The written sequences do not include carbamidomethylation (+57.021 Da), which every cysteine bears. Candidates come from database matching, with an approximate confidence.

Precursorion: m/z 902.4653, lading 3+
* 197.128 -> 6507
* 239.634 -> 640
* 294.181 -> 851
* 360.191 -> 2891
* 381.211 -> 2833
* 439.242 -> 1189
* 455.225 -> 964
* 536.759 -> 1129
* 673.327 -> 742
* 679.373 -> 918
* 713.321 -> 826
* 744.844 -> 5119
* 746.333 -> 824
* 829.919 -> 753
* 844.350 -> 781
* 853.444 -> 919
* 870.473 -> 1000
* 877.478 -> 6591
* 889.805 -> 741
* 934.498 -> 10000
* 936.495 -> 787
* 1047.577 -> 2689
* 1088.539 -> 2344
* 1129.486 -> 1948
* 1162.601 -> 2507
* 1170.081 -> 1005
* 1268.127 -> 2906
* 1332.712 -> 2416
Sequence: AVPVYPSLHDYMGLDLGPTGQLSFK
Match confidence: very likely
PTMs: none
Molecular formula: C125H189N29O36S
Intensity explained: 74%
Bonds covered: 11 of 24
From protein: PDZ domain-containing protein (NEZAVI_LOCUS8700, A0A9P0MNQ6)
Organism: Nezara viridula
Observed mass: 2704.374 Da
Residues whose order the peaks leave open: A1-V2, P3-V4, P6-M12, G13-L14, P18-T19, G20-L22, F24-K25
Assignments: internal VP = 197.128 | y2 = 294.181 | internal PVY = 360.191 | y3 = 381.211 | y8^2 = 439.242 | y6 = 679.373 | internal PSLHDY = 713.321 | y8 = 877.478 | y9 = 934.498 | y10 = 1047.577 | y20^2 = 1088.539 | y11 = 1162.601 | y21^2 = 1170.081 | y23^2 = 1268.127 | y13 = 1332.712

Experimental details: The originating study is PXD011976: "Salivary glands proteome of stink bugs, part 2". Sample source (organism): Nezara viridula. Salivary gland proteomes of two phytophagous stink bugs, the invasive brown marmorated stink bug and the native southern green stink bug, were characterised by LC-MS/MS to compare salivary protein functions relevant to plant-insect interactions. This part of the dataset holds the southern green stink bug sample. Recorded for this sample: material: salivary glands; sex and stage: mature female; extract: soluble protein extract, trypsin digest. Protein digestion was performed with trypsin. Instrument used: Q Exactive Plus.